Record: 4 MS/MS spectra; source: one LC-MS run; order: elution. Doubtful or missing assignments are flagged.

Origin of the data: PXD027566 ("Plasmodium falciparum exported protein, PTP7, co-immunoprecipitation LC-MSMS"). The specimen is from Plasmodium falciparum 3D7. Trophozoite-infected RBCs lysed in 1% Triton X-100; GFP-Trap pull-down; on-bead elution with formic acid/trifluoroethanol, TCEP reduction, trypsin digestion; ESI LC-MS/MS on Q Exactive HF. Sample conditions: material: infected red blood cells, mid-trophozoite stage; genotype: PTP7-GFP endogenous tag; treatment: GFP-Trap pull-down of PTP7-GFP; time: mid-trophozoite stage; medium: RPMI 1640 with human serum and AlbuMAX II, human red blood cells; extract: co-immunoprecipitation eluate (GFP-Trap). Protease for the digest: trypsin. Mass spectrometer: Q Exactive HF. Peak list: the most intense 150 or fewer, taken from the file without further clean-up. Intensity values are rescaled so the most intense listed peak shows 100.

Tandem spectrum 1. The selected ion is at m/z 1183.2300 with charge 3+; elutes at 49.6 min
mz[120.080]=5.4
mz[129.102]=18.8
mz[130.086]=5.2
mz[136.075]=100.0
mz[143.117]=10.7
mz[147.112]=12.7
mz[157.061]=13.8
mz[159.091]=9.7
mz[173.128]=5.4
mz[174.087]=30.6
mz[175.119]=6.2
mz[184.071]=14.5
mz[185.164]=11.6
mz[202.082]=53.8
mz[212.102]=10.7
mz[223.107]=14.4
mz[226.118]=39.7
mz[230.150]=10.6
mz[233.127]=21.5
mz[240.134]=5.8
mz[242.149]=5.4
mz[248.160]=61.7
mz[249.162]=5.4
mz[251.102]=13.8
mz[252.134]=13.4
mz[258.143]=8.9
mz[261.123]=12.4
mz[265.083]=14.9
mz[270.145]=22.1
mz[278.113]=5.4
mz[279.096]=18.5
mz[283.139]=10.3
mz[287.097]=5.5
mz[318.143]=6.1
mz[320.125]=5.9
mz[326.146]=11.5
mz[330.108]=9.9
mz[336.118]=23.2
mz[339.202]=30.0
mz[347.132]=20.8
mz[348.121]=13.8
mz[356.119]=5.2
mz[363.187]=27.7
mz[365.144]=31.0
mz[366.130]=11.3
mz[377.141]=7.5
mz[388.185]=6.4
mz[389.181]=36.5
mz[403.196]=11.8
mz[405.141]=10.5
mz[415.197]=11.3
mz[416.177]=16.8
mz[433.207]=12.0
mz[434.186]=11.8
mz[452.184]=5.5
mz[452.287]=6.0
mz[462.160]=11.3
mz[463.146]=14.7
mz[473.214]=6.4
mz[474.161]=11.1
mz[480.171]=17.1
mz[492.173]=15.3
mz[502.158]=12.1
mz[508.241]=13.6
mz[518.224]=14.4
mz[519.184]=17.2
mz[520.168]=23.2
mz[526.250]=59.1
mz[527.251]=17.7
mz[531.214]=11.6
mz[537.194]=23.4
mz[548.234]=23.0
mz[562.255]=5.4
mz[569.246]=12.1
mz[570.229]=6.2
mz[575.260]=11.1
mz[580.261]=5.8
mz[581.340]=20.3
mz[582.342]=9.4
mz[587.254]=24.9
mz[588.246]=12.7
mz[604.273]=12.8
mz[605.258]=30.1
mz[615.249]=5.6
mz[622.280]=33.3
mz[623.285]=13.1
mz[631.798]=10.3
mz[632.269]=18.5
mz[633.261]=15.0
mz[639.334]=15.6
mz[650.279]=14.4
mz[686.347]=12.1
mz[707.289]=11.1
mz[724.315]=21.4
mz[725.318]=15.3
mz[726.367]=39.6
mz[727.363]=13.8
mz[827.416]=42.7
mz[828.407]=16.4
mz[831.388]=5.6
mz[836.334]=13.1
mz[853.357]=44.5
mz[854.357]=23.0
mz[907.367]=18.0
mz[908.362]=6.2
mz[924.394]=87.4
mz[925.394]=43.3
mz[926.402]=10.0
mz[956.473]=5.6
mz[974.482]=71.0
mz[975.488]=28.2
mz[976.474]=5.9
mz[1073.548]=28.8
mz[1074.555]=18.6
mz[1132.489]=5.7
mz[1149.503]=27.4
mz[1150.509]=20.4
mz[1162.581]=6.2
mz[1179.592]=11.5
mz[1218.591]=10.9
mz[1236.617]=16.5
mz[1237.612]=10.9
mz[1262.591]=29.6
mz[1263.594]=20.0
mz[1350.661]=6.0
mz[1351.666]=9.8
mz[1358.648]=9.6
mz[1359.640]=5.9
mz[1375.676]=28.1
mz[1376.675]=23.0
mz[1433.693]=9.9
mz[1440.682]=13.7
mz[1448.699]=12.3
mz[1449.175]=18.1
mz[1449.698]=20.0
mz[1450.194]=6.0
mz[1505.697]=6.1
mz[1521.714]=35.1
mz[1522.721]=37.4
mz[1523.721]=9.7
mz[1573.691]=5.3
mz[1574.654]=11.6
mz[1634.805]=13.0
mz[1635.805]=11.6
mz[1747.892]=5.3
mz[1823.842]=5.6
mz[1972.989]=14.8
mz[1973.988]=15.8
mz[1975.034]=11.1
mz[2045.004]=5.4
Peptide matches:
1. NSYDGIPNNFNHEAPQLIGNNYVFTSIYDTK with an M+2 precursor, 0.75
2. NSYDGIPNNFN(+0.98)HEAPQLIGNNYVFTSIYDTK with an M+1 precursor, 0.05
3. NSYDGIPN(+0.98)NFNHEAPQLIGNNYVFTSIYDTK with an M+1 precursor, 0.05
4. NSYDGIPNN(+0.98)FNHEAPQLIGNNYVFTSIYDTK with an M+1 precursor, 0.05
The 1 Da shift has two readings: isotope or deamidation.
Taxon: Plasmodium falciparum
Marked peaks, assuming the first: y1 = 147.112; y2 = 248.160; y3 = 363.187; y4 = 526.250; y5 = 639.334; y6 = 726.367; y7 = 827.416; y8 = 974.482; y9 = 1073.548; y10 = 1236.617; y11 = 1350.661; y13 = 1521.714; y14 = 1634.805; y15 = 1747.892; y17 = 1972.989; y25²⁺ = 1448.699; b2 = 202.082; b3 = 365.144; b4 = 480.171; b5 = 537.194; b6 = 650.279; y1-H2O = 129.102; y1-NH3 = 130.086; y2-H2O = 230.150; y4-H2O = 508.241; y8-H2O = 956.473; b2-H2O = 184.071; b3-H2O = 347.132; b3-NH3 = 348.121; b4-H2O = 462.160; b4-NH3 = 463.146; b5-H2O = 519.184; b5-NH3 = 520.168; b6-H2O = 632.269; a2 = 174.087; a6 = 622.280; int. PN = 212.102; int. SY-CO = 223.107; int. PQ = 226.118; int. QL = 242.149; int. SY = 251.102; int. NY = 278.113; int. YD = 279.096; int. PNN = 326.146; int. YDG = 336.118; int. PQL = 339.202; int. SYD = 366.130; int. NHEA = 452.184; int. PQLI = 452.287; int. PNNF = 473.214; int. PNNFN = 587.254; int. PNNFNH = 724.315; immonium F = 120.080; immonium Y = 136.075; y2+i = 249.162; y4+i = 527.251; a6+i = 623.285; int. PNNFNH+i = 725.318; y8+i = 975.488; y9+i = 1074.555; y10+i = 1237.612; y11+i = 1351.666; y13+i = 1522.721; y13+2i = 1523.721; y14+i = 1635.805; y17+i = 1973.988

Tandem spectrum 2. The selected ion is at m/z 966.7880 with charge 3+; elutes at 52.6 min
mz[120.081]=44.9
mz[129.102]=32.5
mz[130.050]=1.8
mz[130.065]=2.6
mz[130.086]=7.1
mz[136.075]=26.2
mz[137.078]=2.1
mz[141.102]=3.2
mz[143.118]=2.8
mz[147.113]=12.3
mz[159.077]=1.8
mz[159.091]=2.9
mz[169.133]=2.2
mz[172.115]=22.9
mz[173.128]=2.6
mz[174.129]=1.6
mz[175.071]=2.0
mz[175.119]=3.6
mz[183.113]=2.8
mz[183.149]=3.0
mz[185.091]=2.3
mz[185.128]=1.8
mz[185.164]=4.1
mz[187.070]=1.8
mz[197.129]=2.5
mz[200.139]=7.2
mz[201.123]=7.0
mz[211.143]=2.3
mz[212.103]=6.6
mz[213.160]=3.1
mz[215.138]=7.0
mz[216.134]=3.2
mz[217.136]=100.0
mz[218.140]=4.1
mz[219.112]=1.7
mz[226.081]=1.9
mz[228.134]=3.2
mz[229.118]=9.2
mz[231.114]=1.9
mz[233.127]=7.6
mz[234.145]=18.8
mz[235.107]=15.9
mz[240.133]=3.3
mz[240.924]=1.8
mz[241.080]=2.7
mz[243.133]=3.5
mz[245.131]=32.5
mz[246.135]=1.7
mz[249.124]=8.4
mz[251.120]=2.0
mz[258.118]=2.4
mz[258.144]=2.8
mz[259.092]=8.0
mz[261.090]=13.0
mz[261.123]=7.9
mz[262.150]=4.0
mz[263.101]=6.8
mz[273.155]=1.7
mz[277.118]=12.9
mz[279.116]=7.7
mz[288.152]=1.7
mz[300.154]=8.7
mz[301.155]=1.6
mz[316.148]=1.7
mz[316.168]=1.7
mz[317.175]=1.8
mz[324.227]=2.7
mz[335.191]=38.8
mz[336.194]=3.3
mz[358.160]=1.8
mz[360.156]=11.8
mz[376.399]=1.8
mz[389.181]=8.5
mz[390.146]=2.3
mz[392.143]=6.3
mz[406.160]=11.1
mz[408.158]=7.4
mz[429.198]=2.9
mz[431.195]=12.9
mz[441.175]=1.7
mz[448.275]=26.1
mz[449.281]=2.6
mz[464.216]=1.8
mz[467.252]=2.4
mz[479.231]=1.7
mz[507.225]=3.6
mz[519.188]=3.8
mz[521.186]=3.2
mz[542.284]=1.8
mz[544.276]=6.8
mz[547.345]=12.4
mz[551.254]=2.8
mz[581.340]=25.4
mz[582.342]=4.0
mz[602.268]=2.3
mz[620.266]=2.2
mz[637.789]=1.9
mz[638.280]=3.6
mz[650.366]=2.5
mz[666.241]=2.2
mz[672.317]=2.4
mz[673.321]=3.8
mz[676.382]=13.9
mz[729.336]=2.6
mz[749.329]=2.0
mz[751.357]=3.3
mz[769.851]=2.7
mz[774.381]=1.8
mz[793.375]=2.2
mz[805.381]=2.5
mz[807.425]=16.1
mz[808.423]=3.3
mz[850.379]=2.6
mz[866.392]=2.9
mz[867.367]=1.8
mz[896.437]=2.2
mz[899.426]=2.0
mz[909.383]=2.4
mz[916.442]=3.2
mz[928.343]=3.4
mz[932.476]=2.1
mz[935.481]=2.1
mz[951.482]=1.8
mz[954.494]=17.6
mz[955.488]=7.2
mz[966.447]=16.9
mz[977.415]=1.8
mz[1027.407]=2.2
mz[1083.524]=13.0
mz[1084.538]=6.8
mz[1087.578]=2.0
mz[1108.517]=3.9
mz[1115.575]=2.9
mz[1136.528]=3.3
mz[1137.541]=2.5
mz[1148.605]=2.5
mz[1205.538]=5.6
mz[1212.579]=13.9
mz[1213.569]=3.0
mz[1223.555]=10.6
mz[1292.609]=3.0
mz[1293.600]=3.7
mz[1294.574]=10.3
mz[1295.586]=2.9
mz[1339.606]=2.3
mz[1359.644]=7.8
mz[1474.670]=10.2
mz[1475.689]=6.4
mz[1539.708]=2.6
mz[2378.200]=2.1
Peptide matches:
1. MIADLEKDGYSSIDFEEFMEVITSK with an M+1 precursor, 0.99
Modifications: none
Share of listed intensity explained: 73%
Taxon: Plasmodium falciparum
Marked peaks: y1 = 147.113; y2 = 234.145; y3 = 335.191; y4 = 448.275; y5 = 547.345; y6 = 676.382; y7 = 807.425; y8 = 954.494; y9 = 1083.524; y10 = 1212.579; y11 = 1359.644; y12 = 1474.670; b2 = 245.131; b3 = 316.168; b4 = 431.195; b5 = 544.276; b6 = 673.321; b8 = 916.442; b10 = 1136.528; b11 = 1223.555; b14²⁺ = 769.851; y1-H2O = 129.102; y1-NH3 = 130.086; y2-H2O = 216.134; b11-H2O = 1205.538; a2 = 217.136; prec³⁺ = 966.447; int. AD-CO = 159.077; int. SI-CO = 173.128; int. SS = 175.071; int. SI-H2O = 183.113; int. IA = 185.128; int. VI-CO = 185.164; int. AD = 187.070; int. IT-H2O = 197.129; int. SI = 201.123; int. VI = 213.160; int. IT = 215.138; int. DL = 229.118; int. DF-CO = 235.107; int. EK-H2O = 240.133; int. EE-H2O = 241.080; int. LE = 243.133; int. FE-CO = 249.124; int. FM-CO = 251.120; int. EK = 258.144; int. EE = 259.092; int. ME = 261.090; int. DF = 263.101; int. FE = 277.118; int. FM = 279.116; int. SSI = 288.152; int. IAD = 300.154; int. SID = 316.148; int. DLE = 358.160; int. MEV = 360.156; int. EFM-H2O = 390.146; int. DFE = 392.143; int. FEE = 406.160; int. EFM = 408.158; int. ADLE = 429.198; int. KDGY = 464.216; int. FMEV = 507.225; int. DFEE = 521.186; immonium F = 120.081; immonium Y = 136.075; immonium Y+i = 137.078; a2+i = 218.140; b2+i = 246.135; int. IAD+i = 301.155; y3+i = 336.194; y4+i = 449.281; y7+i = 808.423; b10+i = 1137.541

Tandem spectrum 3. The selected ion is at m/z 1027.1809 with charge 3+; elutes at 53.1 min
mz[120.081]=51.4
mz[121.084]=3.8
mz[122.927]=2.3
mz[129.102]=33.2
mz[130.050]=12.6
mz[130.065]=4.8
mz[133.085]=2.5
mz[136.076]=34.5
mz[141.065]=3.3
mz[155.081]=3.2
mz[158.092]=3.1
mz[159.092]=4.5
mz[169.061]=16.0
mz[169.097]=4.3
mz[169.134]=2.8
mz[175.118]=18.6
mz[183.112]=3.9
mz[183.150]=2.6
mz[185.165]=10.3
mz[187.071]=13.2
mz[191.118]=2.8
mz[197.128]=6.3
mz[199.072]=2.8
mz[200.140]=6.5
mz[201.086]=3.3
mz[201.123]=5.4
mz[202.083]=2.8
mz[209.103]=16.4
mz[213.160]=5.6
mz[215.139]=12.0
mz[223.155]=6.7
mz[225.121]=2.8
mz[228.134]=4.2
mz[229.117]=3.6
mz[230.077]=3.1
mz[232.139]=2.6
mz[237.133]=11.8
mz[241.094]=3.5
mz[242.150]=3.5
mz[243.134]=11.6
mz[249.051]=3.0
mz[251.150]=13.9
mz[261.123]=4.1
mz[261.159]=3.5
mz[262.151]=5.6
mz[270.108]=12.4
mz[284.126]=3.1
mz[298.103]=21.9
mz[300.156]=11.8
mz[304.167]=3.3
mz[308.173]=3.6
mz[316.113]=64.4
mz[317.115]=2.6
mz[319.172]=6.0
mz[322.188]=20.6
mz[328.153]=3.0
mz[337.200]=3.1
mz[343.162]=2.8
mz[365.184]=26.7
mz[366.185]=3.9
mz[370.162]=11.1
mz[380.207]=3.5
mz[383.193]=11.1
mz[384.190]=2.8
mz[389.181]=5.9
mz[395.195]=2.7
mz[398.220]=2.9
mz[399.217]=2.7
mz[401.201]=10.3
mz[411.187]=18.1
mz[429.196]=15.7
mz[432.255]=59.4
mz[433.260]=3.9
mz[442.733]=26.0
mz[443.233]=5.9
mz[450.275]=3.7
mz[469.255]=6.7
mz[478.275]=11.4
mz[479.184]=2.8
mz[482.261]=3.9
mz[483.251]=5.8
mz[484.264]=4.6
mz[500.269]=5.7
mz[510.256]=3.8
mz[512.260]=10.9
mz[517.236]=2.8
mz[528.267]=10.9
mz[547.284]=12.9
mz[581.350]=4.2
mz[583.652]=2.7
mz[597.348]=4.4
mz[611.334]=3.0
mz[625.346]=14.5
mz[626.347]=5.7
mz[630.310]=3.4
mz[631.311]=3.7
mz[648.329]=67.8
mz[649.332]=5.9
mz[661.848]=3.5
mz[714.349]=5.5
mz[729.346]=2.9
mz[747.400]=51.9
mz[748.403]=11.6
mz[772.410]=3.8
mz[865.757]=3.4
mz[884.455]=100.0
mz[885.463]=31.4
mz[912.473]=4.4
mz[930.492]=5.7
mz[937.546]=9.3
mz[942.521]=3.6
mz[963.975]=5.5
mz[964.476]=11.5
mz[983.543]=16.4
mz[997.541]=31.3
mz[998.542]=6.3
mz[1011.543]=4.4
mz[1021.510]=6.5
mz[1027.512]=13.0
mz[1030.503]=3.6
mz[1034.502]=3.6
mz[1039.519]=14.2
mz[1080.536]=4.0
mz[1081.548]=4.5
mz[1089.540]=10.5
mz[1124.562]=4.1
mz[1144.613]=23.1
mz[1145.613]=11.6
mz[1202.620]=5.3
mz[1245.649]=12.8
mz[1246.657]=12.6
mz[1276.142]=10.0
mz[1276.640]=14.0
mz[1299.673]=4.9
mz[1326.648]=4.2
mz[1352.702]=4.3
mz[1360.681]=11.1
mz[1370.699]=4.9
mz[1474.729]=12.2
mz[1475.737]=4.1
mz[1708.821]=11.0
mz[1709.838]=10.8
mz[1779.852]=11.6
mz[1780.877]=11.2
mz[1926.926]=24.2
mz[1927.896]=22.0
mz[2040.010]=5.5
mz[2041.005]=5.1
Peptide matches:
1. EGELVFGVAHIFASFNDTFIHVTDLSGR with an M+1 precursor, 0.99
Modifications: none
Share of listed intensity explained: 72%
Taxon: Plasmodium falciparum
Marked peaks: y1 = 175.118; y2 = 232.139; y3 = 319.172; y4 = 432.255; y5 = 547.284; y6 = 648.329; y7 = 747.400; y8 = 884.455; y8²⁺ = 442.733; y9 = 997.541; y10 = 1144.613; y11 = 1245.649; y12 = 1360.681; y13 = 1474.729; y15 = 1708.821; y16 = 1779.852; y17 = 1926.926; y17²⁺ = 963.975; y18 = 2040.010; y20²⁺ = 1124.562; y22²⁺ = 1202.620; y23²⁺ = 1276.142; b2 = 187.071; b3 = 316.113; b4 = 429.196; b5 = 528.267; b10 = 1039.519; b12 = 1299.673; b13 = 1370.699; y1-NH3 = 158.092; y6-H2O = 630.310; y6-NH3 = 631.311; y13-NH3²⁺ = 729.346; y19-NH3²⁺ = 1080.536; b2-H2O = 169.061; b3-H2O = 298.103; b4-H2O = 411.187; b5-H2O = 510.256; b7-H2O = 714.349; b10-H2O = 1021.510; b13-H2O = 1352.702; b20-NH3²⁺ = 1089.540; a4 = 401.201; a5 = 500.269; int. VT-H2O = 183.112; int. LV-CO = 185.165; int. VT = 201.123; int. ND-CO = 202.083; int. AH = 209.103; int. LV = 213.160; int. EL-CO = 215.139; int. HI-CO = 223.155; int. EL-H2O = 225.121; int. GVA = 228.134; int. DL = 229.117; int. ND = 230.077; int. HV = 237.133; int. EL = 243.134; int. HI = 251.150; int. IF = 261.159; int. GEL = 300.156; int. VFG = 304.167; int. VAH = 308.173; int. AHI = 322.188; int. HIF = 398.220; int. AHIF = 469.255; immonium F = 120.081; immonium F+i = 121.084; b3+i = 317.115; y4+i = 433.260; y8²⁺+i = 443.233; y6+i = 649.332; y7+i = 748.403; y8+i = 885.463; y17²⁺+i = 964.476; y9+i = 998.542; y10+i = 1145.613; y11+i = 1246.657; y23²⁺+i = 1276.640; y13+i = 1475.737; y15+i = 1709.838; y18+i = 2041.005

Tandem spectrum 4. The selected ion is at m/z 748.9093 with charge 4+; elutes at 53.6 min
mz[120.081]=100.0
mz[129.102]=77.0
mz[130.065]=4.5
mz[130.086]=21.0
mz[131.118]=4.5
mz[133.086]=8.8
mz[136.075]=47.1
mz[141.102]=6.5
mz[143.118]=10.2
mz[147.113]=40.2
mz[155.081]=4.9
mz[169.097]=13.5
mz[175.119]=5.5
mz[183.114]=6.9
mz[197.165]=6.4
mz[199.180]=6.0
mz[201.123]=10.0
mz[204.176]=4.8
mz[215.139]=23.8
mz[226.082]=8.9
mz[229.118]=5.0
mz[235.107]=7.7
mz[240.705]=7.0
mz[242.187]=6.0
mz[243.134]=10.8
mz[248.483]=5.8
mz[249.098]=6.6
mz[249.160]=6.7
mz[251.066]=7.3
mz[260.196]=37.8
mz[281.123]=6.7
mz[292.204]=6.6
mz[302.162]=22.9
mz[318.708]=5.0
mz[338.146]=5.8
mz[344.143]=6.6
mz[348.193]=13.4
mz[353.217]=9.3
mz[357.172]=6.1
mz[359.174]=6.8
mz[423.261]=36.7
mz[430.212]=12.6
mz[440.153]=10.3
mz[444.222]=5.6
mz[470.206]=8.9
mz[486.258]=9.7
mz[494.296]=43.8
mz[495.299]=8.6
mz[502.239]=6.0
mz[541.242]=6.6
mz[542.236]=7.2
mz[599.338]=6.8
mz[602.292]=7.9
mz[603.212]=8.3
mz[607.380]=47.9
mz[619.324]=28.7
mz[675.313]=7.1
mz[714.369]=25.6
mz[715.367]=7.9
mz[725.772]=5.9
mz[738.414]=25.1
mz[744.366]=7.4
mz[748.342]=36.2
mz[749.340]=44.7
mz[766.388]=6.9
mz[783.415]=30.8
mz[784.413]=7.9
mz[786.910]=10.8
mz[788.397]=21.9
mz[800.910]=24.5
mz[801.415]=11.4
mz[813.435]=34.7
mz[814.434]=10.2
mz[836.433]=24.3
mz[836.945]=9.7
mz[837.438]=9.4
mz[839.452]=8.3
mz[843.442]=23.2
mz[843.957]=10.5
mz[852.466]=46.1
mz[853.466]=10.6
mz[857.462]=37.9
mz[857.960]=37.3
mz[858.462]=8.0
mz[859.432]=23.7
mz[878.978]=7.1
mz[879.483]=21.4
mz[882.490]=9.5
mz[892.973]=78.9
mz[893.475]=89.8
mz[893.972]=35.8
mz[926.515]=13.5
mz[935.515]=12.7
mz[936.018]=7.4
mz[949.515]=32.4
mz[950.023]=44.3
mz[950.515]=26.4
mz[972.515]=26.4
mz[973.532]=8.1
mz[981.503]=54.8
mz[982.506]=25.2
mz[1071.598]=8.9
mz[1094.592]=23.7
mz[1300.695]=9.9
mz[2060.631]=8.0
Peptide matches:
1. KLEDIDVLPYREELALIENMLAYLK with an M+1 precursor, 0.99
Modifications: none
Share of listed intensity explained: 61%
Taxon: Plasmodium falciparum
Marked peaks: y1 = 147.113; y2 = 260.196; y3 = 423.261; y4 = 494.296; y5 = 607.380; y6 = 738.414; y7 = 852.466; y8 = 981.503; y9 = 1094.592; b2 = 242.187; b4 = 486.258; b5 = 599.338; b6 = 714.369; b7 = 813.435; b8 = 926.515; b13²⁺ = 800.910; b14²⁺ = 857.462; b15²⁺ = 892.973; b16²⁺ = 949.515; y1-H2O = 129.102; y1-NH3 = 130.086; b3-H2O = 353.217; int. DI-CO = 201.123; int. LE-CO = 215.139; int. DI = 229.118; int. AY = 235.107; int. LE = 243.134; int. DID = 344.143; int. LAY = 348.193; int. NML = 359.174; int. NMLA = 430.212; int. PYREE = 675.313; int. PYREEL = 788.397; immonium Y = 136.075; y4+i = 495.299; b6+i = 715.367; b13²⁺+i = 801.415; b7+i = 814.434; y7+i = 853.466; b14²⁺+i = 857.960; b14²⁺+2i = 858.462; b15²⁺+i = 893.475; b15²⁺+2i = 893.972; b16²⁺+i = 950.023; y8+i = 982.506